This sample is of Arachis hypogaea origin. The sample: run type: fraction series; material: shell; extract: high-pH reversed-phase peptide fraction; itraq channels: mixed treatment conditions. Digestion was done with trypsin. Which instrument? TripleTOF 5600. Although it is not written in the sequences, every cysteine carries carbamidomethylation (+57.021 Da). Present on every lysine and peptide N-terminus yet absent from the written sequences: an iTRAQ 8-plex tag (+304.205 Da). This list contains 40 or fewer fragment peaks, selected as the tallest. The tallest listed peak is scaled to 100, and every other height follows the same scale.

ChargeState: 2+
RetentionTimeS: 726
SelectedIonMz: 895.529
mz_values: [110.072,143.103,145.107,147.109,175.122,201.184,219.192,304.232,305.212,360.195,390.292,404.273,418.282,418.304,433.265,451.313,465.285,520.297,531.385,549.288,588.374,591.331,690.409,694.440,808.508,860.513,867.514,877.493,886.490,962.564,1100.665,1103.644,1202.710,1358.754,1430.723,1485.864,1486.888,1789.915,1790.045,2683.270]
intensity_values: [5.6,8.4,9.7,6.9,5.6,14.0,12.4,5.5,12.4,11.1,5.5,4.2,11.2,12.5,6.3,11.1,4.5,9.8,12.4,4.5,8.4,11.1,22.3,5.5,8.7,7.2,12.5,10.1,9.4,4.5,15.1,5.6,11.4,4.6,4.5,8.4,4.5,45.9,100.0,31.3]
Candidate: GASAVGLTAAVHK, probability 99%
Modified residues: only the fixed ones | Elemental formula: C65[13C]14H136N22[15N]2O22 | Monoisotopic mass: 1789.0671 Da | Intensity explained: 25% | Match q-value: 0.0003 | Order not fixed by the main ion series: G1-A2, G6-L7, T8-A10
Peak annotations:
- 451.313: y1+
- 588.374: y2+
- 1100.665: y8+
- 433.265: b2+
- 520.297: b3+
- 591.331: b4+
- 690.409: b5+
- 860.513: b7+
- 1103.644: b10+
- 1202.710: b11+
- 110.072: immonium H
- 305.212: tag ion